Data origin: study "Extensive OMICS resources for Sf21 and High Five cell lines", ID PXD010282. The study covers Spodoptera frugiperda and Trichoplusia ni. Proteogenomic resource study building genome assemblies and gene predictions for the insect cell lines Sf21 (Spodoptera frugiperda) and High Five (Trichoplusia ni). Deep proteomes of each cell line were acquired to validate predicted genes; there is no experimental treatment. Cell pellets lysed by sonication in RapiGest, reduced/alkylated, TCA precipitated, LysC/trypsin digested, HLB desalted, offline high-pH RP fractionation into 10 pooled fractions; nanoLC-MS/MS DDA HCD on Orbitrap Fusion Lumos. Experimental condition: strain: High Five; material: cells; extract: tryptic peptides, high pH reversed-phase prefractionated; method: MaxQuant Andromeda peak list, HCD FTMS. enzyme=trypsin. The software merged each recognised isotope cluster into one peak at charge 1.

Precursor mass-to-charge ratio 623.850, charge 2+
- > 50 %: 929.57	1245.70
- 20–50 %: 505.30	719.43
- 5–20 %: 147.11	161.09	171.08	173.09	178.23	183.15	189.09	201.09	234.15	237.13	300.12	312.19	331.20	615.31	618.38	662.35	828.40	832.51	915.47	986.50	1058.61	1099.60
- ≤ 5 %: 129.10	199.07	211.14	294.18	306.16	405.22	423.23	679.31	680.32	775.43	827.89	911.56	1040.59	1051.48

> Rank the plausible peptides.
1. TSEPITLGTLSK 99%

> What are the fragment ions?
147.11 y1, 234.15 y2, 505.30 y5, 618.38 y6, 719.43 y7, 832.51 y8, 929.57 y9, 1058.61 y10, 189.09 b2, 129.10 y1-H2O, 911.56 y9-H2O, 1040.59 y10-H2O, 171.08 b2-H2O, 300.12 b3-H2O, 161.09 a2, 183.15 PI-CO internal, 211.14 PI internal, 294.18 PIT-H2O internal, 312.19 PIT internal